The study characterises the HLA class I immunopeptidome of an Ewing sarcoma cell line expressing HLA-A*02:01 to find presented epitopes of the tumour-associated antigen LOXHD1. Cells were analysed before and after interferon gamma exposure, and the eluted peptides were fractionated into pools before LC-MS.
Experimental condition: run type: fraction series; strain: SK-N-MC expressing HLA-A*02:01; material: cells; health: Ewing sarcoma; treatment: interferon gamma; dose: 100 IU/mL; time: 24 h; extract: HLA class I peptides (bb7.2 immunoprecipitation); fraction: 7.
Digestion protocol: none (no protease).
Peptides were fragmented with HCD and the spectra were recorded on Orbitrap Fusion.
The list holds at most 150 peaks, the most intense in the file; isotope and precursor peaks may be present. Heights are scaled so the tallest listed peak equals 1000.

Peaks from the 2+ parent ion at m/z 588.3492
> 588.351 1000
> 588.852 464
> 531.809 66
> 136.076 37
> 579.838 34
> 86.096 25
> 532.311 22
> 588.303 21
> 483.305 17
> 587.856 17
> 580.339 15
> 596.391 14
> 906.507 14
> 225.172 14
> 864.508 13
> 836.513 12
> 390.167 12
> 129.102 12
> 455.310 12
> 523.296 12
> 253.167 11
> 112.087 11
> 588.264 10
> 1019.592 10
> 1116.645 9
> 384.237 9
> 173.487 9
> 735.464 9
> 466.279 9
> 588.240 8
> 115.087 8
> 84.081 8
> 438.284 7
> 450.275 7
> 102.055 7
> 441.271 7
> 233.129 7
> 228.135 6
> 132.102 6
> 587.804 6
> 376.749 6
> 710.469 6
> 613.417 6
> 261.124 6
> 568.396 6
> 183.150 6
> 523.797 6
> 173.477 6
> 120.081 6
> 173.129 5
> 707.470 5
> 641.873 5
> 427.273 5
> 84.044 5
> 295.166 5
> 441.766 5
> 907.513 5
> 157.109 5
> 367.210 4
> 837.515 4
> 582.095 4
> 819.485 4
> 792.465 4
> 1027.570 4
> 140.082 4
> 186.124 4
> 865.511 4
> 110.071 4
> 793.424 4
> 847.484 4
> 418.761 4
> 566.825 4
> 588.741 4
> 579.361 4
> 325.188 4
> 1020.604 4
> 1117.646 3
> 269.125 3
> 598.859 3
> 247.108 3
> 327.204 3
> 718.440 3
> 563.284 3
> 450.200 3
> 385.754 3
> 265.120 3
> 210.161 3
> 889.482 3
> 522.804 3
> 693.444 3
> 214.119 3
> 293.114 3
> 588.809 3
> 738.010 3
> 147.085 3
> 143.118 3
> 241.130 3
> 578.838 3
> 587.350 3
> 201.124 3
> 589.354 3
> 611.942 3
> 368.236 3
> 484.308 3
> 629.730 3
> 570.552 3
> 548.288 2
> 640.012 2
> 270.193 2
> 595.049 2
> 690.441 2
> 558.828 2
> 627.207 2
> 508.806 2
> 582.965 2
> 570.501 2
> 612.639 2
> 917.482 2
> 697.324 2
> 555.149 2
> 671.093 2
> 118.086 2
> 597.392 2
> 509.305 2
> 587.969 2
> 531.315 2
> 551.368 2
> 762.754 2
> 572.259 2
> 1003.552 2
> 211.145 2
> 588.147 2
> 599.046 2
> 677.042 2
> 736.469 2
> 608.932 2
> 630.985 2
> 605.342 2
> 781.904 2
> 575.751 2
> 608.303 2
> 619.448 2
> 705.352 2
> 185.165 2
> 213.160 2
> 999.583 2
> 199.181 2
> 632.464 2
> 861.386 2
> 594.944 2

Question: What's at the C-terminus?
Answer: Leucine or isoleucine, written L/I.

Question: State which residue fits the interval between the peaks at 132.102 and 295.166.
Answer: The step is 163.064; tyrosine (Y) has residue mass 163.063 and matches it.

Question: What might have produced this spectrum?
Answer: RLNVLREYL
Reliability: 99%

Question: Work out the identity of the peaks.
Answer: 84.044 [immonium E-H2O], 86.096 [immonium L/I], 102.055 [immonium E], 112.087 [immonium R-NH3], 132.102 [y1], 136.076 [immonium Y], 253.167 [b2-NH3], 270.193 [b2], 295.166 [y2], 327.204 [internal LNV], 367.210 [b3-NH3], 368.236 [b6-NH3++], 376.749 [b6++], 384.237 [b3], 441.271 [b7++], 455.310 [a4], 466.279 [b4-NH3], 483.305 [b4], 484.308 [b4 13C], 522.804 [b8++], 563.284 [y4-NH3], 568.396 [a5], 579.361 [b5-NH3], 579.838 [prec-NH3++], 580.339 [prec-NH3++ 13C], 588.351 [prec++], 588.852 [prec++ 13C], 589.354 [prec++ 13C2], 596.391 [b5], 597.392 [b5 13C], 735.464 [b6-NH3], 736.469 [b6-NH3 13C], 792.465 [y6], 864.508 [b7-NH3], 865.511 [b7-NH3 13C], 889.482 [y7-NH3], 906.507 [y7], 907.513 [y7 13C], 1019.592 [y8], 1020.604 [y8 13C], 1027.570 [b8-NH3]

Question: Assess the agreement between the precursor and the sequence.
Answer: The expected m/z is 588.3484, making the error +1.4 ppm.